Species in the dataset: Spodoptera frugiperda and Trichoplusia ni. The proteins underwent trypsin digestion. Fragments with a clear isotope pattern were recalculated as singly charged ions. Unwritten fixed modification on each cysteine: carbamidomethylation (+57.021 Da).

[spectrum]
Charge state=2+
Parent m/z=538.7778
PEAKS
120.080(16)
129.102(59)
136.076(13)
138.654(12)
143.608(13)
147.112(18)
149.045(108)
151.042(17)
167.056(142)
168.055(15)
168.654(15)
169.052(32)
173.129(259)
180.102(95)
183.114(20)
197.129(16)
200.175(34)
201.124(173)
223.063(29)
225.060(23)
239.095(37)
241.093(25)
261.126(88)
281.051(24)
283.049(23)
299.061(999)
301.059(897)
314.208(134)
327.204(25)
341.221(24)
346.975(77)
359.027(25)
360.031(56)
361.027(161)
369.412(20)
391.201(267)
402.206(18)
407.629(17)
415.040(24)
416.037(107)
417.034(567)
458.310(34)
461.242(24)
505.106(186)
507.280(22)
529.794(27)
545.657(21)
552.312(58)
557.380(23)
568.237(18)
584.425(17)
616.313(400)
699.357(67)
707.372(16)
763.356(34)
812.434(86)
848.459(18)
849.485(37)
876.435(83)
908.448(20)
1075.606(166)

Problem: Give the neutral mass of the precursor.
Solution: Take the m/z, subtract 1.00728, multiply what remains by 2, and you get 1075.541 Da.

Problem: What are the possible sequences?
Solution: SLLM(+15.99)PQPM(+15.99)K (0.99)

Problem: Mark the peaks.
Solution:
- y1-H2O, 129.10
- y1, 147.11
- a2, 173.13
- b2-H2O, 183.11
- b2, 201.12
- b3, 314.21
- y3-CH4SO, 327.20
- y3, 391.20
- b4, 461.24
- y5-CH4SO, 552.31
- y5, 616.31
- y6, 763.36
- y7-CH4SO, 812.43
- y7, 876.44

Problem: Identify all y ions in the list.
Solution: y1, y3, y5, y6 and y7.

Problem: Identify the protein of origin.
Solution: Eukaryotic translation initiation factor 5B (LOC118263321, A0A9R0CW19, Spodoptera frugiperda), residues 864 to 872; it is shared, with other genes numbering 2.

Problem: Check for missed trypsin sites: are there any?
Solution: No, none.